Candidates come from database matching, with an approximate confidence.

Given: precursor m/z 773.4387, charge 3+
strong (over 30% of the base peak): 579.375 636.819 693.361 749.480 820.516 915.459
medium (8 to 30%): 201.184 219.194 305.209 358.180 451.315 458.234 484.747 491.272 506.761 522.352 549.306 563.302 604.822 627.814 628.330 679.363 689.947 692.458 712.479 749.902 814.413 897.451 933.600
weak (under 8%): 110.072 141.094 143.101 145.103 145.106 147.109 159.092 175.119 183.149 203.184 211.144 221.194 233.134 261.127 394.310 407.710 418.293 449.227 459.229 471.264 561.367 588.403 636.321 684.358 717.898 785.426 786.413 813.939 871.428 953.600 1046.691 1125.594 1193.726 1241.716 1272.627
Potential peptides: {"(+304.21)-ADHWTPIM(+15.99)ILAGLGAK(+304.21)": 0.99}
Mods: an iTRAQ 8-plex tag on the N-terminus, oxidation on M8 and an iTRAQ 8-plex tag on K16; Intensity explained: 78%; Backbone bonds with an ion: 14 of 15
Matched peaks:
- 110.072: Imm-H
- 159.092: Imm-W
- 183.149: int PI-CO
- 211.144: int PI
- 261.127: int IM(+15.99)
- 305.209: tag ion
- 358.180: int PIM(+15.99)
- 407.710: b4++
- 449.227: b5-H2O++
- 451.315: y1
- 458.234: b5++
- 459.229: int TPIM(+15.99)
- 471.264: int PIM(+15.99)I
- 491.272: b2
- 506.761: b6++
- 522.352: y2
- 561.367: y3-H2O
- 563.302: b7++
- 579.375: y3
- 627.814: b8-H2O++
- 628.330: b3
- 636.819: b8++
- 684.358: b9-H2O++
- 692.458: y4
- 693.361: b9++
- 749.480: y5
- 749.902: b10++
- 785.426: b11++
- 786.413: a4
- 813.939: b12++
- 814.413: b4
- 820.516: y6
- 897.451: b5-H2O
- 915.459: b5
- 933.600: y7
- 1046.691: y8
- 1125.594: b7
- 1193.726: y9
- 1272.627: b8

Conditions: The sample comes from Phaeodactylum tricornutum. Sample conditions: material: cells. The sample was digested using trypsin. Instrument | LTQ Orbitrap Velos.